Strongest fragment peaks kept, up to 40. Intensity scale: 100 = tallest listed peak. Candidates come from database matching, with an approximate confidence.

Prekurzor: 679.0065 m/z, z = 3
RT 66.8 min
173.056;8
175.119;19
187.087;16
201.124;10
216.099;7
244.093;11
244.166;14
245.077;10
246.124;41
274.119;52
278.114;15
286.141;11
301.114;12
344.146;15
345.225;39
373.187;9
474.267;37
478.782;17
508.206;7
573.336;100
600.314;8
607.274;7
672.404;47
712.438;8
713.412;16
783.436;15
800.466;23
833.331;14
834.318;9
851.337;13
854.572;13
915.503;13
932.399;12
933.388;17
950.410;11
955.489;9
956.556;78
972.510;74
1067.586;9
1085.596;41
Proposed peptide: YNTEVDEVLGDQVVEGLR (prob. 99%)
Modified residues: none
Error: +3.5 ppm
Cleavages seen: 12 of 17
Order taken from the database: Y1-N2, T3-E4, D6-E7, G10-D11, G16-L17
Fragment matches:
173.056;8 int. GD
175.119;19 y1
187.087;16 none
201.124;10 none
216.099;7 int. NT
244.093;11 int. DQ
244.166;14 none
245.077;10 int. DE
246.124;41 none
274.119;52 none
278.114;15 b2
286.141;11 int. LGD
301.114;12 int. GDQ
344.146;15 int. EVD
345.225;39 y3
373.187;9 none
474.267;37 y4
478.782;17 none
508.206;7 b4
573.336;100 y5
600.314;8 none
607.274;7 b5
672.404;47 y6
712.438;8 none
713.412;16 none
783.436;15 y7-NH3
800.466;23 y7
833.331;14 b7-H2O
834.318;9 b7-NH3
851.337;13 b7
854.572;13 none
915.503;13 none
932.399;12 b8-H2O
933.388;17 b8-NH3
950.410;11 b8
955.489;9 y9-NH3
956.556;78 none
972.510;74 y9
1067.586;9 y10-H2O
1085.596;41 y10

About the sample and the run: The sample originates from Maribacter sp. MAR_2009_72. Recorded for this sample: strain: MAR_2009_72 (DSM 29384); material: cells; medium: HaHa_100V with 0.3 g/L casamino acids; treatment: galactose; dose: 2 g/L; time: harvest at OD600 0.25. The proteins underwent trypsin digestion. These are HCD spectra acquired on Q Exactive HF.